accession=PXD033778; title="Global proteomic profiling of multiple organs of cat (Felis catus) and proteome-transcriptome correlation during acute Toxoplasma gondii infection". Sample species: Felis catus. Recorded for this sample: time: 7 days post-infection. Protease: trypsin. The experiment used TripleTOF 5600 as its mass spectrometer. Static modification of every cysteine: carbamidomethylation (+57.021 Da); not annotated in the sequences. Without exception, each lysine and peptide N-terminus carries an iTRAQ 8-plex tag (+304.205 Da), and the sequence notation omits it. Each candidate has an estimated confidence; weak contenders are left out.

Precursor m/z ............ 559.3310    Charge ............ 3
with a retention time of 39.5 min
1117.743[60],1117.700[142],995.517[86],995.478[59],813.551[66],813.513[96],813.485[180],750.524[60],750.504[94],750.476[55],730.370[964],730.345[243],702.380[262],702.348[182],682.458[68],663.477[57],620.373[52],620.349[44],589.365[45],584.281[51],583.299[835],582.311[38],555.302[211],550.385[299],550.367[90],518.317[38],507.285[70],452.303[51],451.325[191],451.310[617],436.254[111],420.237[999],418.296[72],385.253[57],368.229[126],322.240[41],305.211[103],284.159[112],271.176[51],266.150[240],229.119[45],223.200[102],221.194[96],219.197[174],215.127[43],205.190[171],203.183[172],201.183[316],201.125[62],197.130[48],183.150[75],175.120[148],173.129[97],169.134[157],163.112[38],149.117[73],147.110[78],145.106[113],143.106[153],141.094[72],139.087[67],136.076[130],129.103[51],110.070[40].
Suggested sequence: DYFPVSLVK, 99%
PTMs: only the fixed ones; Precursor mass error: -5.6 ppm; Explained intensity: 49%; From protein: Acyltransferase (MOGAT2, A0ABI7ZTX3); Position in protein: 85-93; Species: Felis catus
Interpreted peaks: y1 (451.33); y2 (550.39); y3 (663.48); y4 (750.50); b1 (420.24); b2 (583.30); b3 (730.37); y8-NH3++ (620.37); b6-H2O (995.52); a2 (555.30); a3 (702.38); int(SL-CO) (173.13); int(SL) (201.13); int(PVS-H2O) (266.15); int(PVS) (284.16); immonium Y (136.08); whole tag (305.21)